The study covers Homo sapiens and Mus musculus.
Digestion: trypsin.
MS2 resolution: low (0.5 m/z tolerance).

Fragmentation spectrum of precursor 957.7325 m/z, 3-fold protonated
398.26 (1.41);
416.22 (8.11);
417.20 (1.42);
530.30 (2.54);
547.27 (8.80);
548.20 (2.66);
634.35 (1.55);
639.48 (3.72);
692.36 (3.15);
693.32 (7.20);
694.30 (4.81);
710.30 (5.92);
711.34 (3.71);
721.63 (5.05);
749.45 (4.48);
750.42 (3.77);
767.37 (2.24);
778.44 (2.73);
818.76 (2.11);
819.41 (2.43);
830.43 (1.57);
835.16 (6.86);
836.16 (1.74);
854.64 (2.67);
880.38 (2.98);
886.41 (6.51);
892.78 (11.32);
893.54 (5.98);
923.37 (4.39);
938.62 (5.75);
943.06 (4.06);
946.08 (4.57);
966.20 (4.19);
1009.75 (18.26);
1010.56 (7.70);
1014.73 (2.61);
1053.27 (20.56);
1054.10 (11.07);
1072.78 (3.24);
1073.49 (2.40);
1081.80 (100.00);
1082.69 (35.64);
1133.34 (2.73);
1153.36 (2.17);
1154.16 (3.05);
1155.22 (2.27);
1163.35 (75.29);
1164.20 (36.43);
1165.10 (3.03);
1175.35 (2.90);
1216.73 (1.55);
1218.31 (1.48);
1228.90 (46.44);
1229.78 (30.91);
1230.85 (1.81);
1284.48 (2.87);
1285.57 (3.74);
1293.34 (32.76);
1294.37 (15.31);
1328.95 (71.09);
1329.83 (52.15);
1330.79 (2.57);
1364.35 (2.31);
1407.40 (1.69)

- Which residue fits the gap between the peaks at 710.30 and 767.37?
  Delta = 57.07; match: glycine (G) (residue mass 57.02).

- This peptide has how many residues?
  23 amino acid residues.

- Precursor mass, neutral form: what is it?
  In daltons, 2870.176, from (m/z − 1.00728) × 3.

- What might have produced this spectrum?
    (+57.02)-SAAEMYGSSFDLDYDFQRDYYDR [good]

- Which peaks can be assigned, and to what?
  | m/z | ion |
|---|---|
| 416.22 | b4 |
| 417.20 | b4 M+1 |
| 547.27 | b5 |
| 548.20 | b5 M+1 |
| 639.48 | y9^2 |
| 692.36 | b6-18 |
| 710.30 | b6 |
| 767.37 | b7 |
| 778.44 | y11^2 |
| 835.16 | y12^2 |
| 892.78 | y13^2 |
| 923.37 | b9-18 |
| 966.20 | y14^2 |
| 1009.75 | y15^2 |
| 1053.27 | y16^2 |
| 1081.80 | y17^2 |
| 1163.35 | y18^2 |
| 1228.90 | y19^2 |
| 1293.34 | y20^2 |
| 1328.95 | y21^2 |
| 1364.35 | y22^2 |

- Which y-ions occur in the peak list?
  y9, y11, y12, y13, y14, y15, y16, y17, y18, y19, y20, y21 and y22.